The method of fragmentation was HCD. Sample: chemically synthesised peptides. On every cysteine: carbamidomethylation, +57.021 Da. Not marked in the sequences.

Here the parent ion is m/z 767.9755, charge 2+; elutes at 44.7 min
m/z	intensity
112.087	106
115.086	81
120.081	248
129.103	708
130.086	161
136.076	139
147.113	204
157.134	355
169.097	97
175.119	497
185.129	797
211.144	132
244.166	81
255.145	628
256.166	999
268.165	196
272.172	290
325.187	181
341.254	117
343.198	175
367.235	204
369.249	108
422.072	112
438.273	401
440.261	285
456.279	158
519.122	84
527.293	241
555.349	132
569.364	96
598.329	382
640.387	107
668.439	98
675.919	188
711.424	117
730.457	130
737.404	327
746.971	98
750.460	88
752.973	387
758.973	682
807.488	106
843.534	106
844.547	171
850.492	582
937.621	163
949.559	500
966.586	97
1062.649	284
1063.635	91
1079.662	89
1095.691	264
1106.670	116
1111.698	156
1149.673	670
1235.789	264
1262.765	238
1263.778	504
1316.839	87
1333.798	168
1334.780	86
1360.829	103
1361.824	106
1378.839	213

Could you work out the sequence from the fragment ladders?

Precursor m/z 767.9755 at 2+ works out to 1533.936 Da neutral mass.

The y ions, taken from the C-terminus, build up from water plus a proton (19.018):
y1 175.119: +156.101 = R
y2 272.172: +97.053 = P
y4 440.261: +168.089 = a gap that could be A + P
y5 527.293: +87.032 = S
y6 598.329: +71.036 = A
y? 966.586: +368.257 = a gap, left open
y? 1079.662: +113.076 = L/I
How far from the last y ion to MH+? 455.28 = a gap, left open

Series: b; read from: N-terminus; start: a proton (1.007):
b2 185.129: +184.122 = a gap that could be A + L/I
b3 256.166: +71.037 = A
b4 369.249: +113.083 = L/I
b5 456.279: +87.030 = S
b6 569.364: +113.085 = L/I
b7 668.439: +99.075 = V
b9 937.621: +269.182 = a gap that could be L/I + R
b11 1095.691: +158.070 = a gap that could be A + S, or G + T
b13 1263.778: +168.087 = a gap that could be A + P
b14 1360.829: +97.051 = P
Between the last b ion and the whole peptide (MH+ - H2O): 156.10 = R

The steps fix <184.122>ALSLV<269.182>AS<168.087>PR, where a mass stands for residues that they leave open. Each L may be isoleucine.

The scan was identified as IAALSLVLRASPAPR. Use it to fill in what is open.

- IA: calculated 184.121, observed 184.122
- LR: calculated 269.185, observed 269.182
- PA: calculated 168.090, observed 168.087
The peptide's calculated mass is 1533.935 Da.

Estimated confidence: 99%
Fragment annotation: y(1) (175.12), y(2) (272.17), y(4) (440.26), y(5) (527.29), y(6) (598.33), y(9) (966.59), y(10) (1079.66), y(13)^2+ (675.92), y(14)^2+ (711.42), b(2) (185.13), b(3) (256.17), b(4) (369.25), b(5) (456.28), b(6) (569.36), b(7) (668.44), b(9) (937.62), b(11) (1095.69), b(13) (1263.78), b(14) (1360.83), y(2)-NH3 (255.15), y(7)-NH3 (737.40), y(8)-NH3 (850.49), y(9)-NH3 (949.56), y(10)-NH3 (1062.65), y(11)-NH3 (1149.67), y(12)-NH3 (1262.77), y(13)-NH3 (1333.80), b(5)-H2O (438.27), a(2) (157.13), a(4) (341.25), a(13) (1235.79), precursor-H2O^2+ (758.97), int PA (169.10), int AALS (343.20), immonium R-NH3 (112.09), b(14) 13C (1361.82)